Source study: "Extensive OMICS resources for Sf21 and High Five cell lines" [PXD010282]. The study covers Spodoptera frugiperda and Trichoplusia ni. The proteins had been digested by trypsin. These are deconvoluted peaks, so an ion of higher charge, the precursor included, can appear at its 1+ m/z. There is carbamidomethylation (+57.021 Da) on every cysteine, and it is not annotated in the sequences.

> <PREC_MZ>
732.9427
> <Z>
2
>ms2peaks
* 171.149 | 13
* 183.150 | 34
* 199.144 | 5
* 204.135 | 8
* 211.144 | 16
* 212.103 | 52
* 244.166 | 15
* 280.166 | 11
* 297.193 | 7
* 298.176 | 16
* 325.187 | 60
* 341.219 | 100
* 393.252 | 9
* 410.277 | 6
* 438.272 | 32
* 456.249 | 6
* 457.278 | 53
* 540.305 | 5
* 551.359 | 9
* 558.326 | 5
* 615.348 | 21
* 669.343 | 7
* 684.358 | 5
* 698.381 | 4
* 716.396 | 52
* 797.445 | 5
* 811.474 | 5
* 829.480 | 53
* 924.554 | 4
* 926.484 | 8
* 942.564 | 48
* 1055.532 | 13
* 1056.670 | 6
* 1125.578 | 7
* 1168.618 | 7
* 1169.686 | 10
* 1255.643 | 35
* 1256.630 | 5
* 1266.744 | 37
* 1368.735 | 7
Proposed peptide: VVPNILITGTPGVGK
How sure: 99%
Not ruled out: none in contention
Molecular formula: C67H117N17O19; Theoretical neutral mass: 1463.8712 Da; Precursor error: -0.2 ppm; Matched intensity: 71%; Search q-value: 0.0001; Source protein: Adenylate kinase isoenzyme 6 homolog (LOC113501798, A0A7E5WDT5); Measured neutral mass: 1463.871 Da; Order not shown by the fragments: N4-I5, P11-V13, G14-K15
Peak annotations: a2 (171.15); b2 (199.14); y2 (204.14); int(PN) (212.10); int(PNI) (325.19); int(NIL) (341.22); int(PNIL) (438.27); y5 (457.28); int(PNILI) (551.36); y6 (558.33); y7 (615.35); y8-H2O (698.38); y8 (716.40); y9-H2O (811.47); y9 (829.48); y10-H2O (924.55); y10 (942.56); y12 (1169.69); y13 (1266.74)